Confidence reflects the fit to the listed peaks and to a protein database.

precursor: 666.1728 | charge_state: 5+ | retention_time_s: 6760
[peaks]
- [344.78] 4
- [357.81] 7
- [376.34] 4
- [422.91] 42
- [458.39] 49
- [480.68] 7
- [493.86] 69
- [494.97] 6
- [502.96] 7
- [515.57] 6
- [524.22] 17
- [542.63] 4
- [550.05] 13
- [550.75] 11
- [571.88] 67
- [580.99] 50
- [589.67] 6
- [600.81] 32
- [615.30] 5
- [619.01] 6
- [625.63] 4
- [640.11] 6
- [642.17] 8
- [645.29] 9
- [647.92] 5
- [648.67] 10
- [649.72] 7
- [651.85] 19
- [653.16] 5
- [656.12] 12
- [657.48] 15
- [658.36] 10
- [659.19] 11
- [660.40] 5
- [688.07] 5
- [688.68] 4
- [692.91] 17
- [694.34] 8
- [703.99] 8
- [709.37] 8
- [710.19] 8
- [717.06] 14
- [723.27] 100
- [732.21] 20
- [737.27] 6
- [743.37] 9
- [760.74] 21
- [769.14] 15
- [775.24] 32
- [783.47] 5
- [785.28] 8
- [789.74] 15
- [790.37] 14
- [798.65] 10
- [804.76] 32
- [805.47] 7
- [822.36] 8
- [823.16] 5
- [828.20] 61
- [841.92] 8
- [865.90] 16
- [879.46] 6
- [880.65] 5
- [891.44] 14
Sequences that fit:
* (tmt)-MAATQIDSLC(cam)PQVINAALTLAARPQSK(tmt) - 99%
Molecular formula: C138[13C]8H250N38[15N]2O43S2; Error: +0.6 ppm; Matched intensity: 45%; Bond coverage: 13 of 26; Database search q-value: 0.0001; Species: Mus musculus; Neutral mass: 3325.828 Da; Residues the ladder does not order: M1-Q5, D7-L9, C10-Q12, N15-A16, T19-L20, R23-S26
Ion assignments:
| m/z | ion |
|---|---|
| 376.34 | y1 |
| 422.91 | y5^2+ |
| 458.39 | y6^2+ |
| 493.86 | y7^2+ |
| 524.22 | y13^3+ or b8^2+ |
| 600.81 | y9^2+ |
| 657.48 | y10^2+ |
| 692.91 | y11^2+ |
| 723.27 | y18^3+ |
| 732.21 | b5 |
| 828.20 | y21^3+ |
| 841.92 | y14^2+ |
| 879.46 | b14^2+ |
| 891.44 | y15^2+ |

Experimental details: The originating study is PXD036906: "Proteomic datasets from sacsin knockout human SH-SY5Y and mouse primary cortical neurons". This one is from Mus musculus. Cleaved with trypsin. Fragmentation technique: CID. Fragments were measured at unit resolution, so match them within 0.5 m/z.